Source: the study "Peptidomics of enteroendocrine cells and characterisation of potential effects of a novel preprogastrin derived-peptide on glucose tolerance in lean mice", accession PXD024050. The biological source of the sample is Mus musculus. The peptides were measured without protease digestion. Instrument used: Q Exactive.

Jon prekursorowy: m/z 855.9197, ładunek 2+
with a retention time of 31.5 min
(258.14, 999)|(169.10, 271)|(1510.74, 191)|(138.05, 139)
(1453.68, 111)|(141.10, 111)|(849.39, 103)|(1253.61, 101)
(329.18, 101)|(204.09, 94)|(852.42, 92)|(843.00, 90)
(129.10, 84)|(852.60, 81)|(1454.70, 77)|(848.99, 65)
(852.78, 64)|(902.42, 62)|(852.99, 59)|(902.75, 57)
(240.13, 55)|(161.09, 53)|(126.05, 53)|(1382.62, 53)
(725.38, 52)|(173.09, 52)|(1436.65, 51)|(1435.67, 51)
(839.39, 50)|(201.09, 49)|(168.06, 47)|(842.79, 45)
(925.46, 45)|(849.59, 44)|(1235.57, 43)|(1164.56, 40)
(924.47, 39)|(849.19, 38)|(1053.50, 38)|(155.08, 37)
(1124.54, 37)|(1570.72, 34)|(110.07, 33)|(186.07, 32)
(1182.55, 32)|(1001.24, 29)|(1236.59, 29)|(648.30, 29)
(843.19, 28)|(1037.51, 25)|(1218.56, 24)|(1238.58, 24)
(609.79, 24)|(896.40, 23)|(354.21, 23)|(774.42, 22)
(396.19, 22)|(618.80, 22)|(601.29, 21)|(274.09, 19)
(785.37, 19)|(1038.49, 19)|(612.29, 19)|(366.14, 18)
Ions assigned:
- 258.14: y3
- 169.10: internal AP
- 1510.74: y16
- 1453.68: b15
- 141.10: internal AP-CO
- 329.18: y4
- 240.13: y3-H2O
- 161.09: y2
- 1382.62: b14
- 173.09: a2
- 1436.65: b15-NH3
- 1435.67: b15-H2O
- 201.09: b2
- 925.46: b9
- 1053.50: b10
- 155.08: internal PG
- 1124.54: b11
- 648.30: b13 2+
- 1238.58: b12
- 354.21: internal PGAK
- 612.29: internal PGAKEE
Leading candidate: AEPGAKEELQANGSAPAA - 99%
Mods: none
Chemical formula: C71H115N21O28
Mass error: +1.6 ppm
Intensity explained: 53%
Bond coverage: 9 of 17
Protein: Myristoylated alanine-rich C-kinase substrate (Marcks, P26645)
Organism: Mus musculus